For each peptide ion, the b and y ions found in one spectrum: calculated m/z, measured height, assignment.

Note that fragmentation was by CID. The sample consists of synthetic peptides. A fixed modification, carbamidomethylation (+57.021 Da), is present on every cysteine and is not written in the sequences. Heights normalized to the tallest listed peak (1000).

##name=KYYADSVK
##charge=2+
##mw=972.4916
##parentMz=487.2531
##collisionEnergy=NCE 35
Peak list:
147.113:40 <y(1)>
246.181:10 <y(2)>
292.166:60 <b(2)>
333.213:340 <y(3)>
414.200:10 <b(7)++>
423.206:20 <y(7)++>
448.240:40 <y(4)>
455.229:40 <b(3)>
519.277:90 <y(5)>
526.266:20 <b(4)>
641.293:240 <b(5)>
682.341:600 <y(6)>
728.325:20 <b(6)>
827.393:140 <b(7)>
845.404:1000 <y(7)>

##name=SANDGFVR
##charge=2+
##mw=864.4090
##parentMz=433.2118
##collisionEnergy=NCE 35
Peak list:
159.076:250 <b(2)>
175.119:100 <y(1)>
273.119:30 <b(3)>
274.187:130 <y(2)>
354.177:450 <y(6)++>
388.146:220 <b(4)>
389.696:100 <y(7)++>
421.256:110 <y(3)>
445.168:10 <b(5)>
478.277:340 <y(4)>
592.236:40 <b(6)>
593.304:280 <y(5)>
691.305:60 <b(7)>
707.347:1000 <y(6)>

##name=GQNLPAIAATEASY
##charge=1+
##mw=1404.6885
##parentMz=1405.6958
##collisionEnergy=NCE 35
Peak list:
510.267:20 <b(5)>
581.304:10 <b(6)>
694.388:240 <b(7)>
712.315:70 <y(7)>
765.425:240 <b(8)>
825.399:90 <y(8)>
836.462:230 <b(9)>
937.510:210 <b(10)>
993.489:870 <y(10)>
1066.553:530 <b(11)>
1106.573:170 <y(11)>
1137.590:940 <b(12)>
1220.616:30 <y(12)>
1224.622:1000 <b(13)>

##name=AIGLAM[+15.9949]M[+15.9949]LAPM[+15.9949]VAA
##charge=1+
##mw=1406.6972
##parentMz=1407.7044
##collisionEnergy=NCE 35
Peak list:
504.249:40 <y(5)>
573.307:20 <b(6)>
575.286:20 <y(6)>
688.370:30 <y(7)>
720.342:100 <b(7)>
833.426:220 <b(8)>
904.463:1000 <b(9)>
982.441:40 <y(9)>
1053.478:20 <y(10)>
1148.551:70 <b(11)>
1166.562:40 <y(11)>
1223.583:120 <y(12)>
1247.620:530 <b(12)>
1318.657:670 <b(13)>
1336.667:10 <y(13)>

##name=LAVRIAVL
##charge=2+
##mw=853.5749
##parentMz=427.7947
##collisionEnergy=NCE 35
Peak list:
132.102:190 <y(1)>
185.128:150 <b(2)>
231.170:390 <y(2)>
284.197:40 <b(3)>
302.207:30 <y(3)>
312.713:160 <b(6)++>
335.734:20 <y(6)++>
362.247:610 <b(7)++>
371.253:40 <y(7)++>
415.292:50 <y(4)>
440.298:60 <b(4)>
553.382:80 <b(5)>
571.393:70 <y(5)>
624.419:780 <b(6)>
670.461:350 <y(6)>
723.488:1000 <b(7)>
741.498:50 <y(7)>

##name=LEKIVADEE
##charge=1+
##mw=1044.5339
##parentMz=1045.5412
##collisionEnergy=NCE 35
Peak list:
371.229:70 <b(3)>
463.167:30 <y(4)>
484.313:350 <b(4)>
562.235:80 <y(5)>
583.381:440 <b(5)>
654.419:400 <b(6)>
675.320:110 <y(6)>
769.445:740 <b(7)>
803.415:330 <y(7)>
898.488:1000 <b(8)>
932.457:50 <y(8)>